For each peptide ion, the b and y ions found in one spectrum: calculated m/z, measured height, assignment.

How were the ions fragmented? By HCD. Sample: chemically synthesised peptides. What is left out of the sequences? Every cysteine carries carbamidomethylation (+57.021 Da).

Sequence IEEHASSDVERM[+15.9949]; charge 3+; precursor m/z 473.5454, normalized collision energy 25
{653.272, 999} y11^2
{451.197, 699} y3
{588.751, 360} y10^2
{435.185, 340} b8^2
{550.265, 280} y4
{243.134, 260} b2
{869.364, 210} b8
{524.230, 200} y9^2
{275.636, 170} y4^2
{322.154, 150} y2
{334.156, 130} b6^2
{665.292, 130} y5
{752.324, 100} y6
{839.356, 100} y7
{290.640, 90} b5^2
{509.235, 80} b4
{910.393, 70} y8
{166.053, 60} y1
{255.121, 50} b4^2
{333.150, 40} y5^2
{376.666, 40} y6^2
{667.305, 40} b6
{377.672, 30} b7^2
{484.720, 30} b9^2
{420.182, 20} y7^2
{754.337, 20} b7
{226.102, 10} y3^2
{455.700, 10} y8^2
{968.432, 10} b9

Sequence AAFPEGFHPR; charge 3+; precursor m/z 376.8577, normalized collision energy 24
{420.212, 999} y7^2
{613.320, 270} y5
{742.363, 220} y6
{493.746, 180} y8^2
{272.172, 120} y2
{143.081, 110} b2
{839.416, 80} y7
{409.231, 40} y3
{371.685, 30} y6^2
{175.119, 20} y1
{307.164, 20} y5^2
{556.299, 20} y4
{290.150, 10} b3

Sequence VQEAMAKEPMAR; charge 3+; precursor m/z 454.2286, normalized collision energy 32
{474.249, 999} y4
{603.292, 430} y5
{731.387, 350} y6
{802.424, 340} y7
{567.276, 210} y10^2
{175.119, 200} y1
{228.134, 170} b2
{502.754, 150} y9^2
{558.265, 150} b10^2
{933.464, 130} y8
{467.236, 120} y8^2
{631.305, 100} y11^2
{237.628, 90} y4^2
{401.716, 90} y7^2
{1004.502, 80} y9
{246.156, 60} y2
{366.197, 60} y6^2
{377.197, 60} y3
{357.177, 30} b3
{559.254, 30} b5
{630.292, 20} b6
{428.214, 10} b4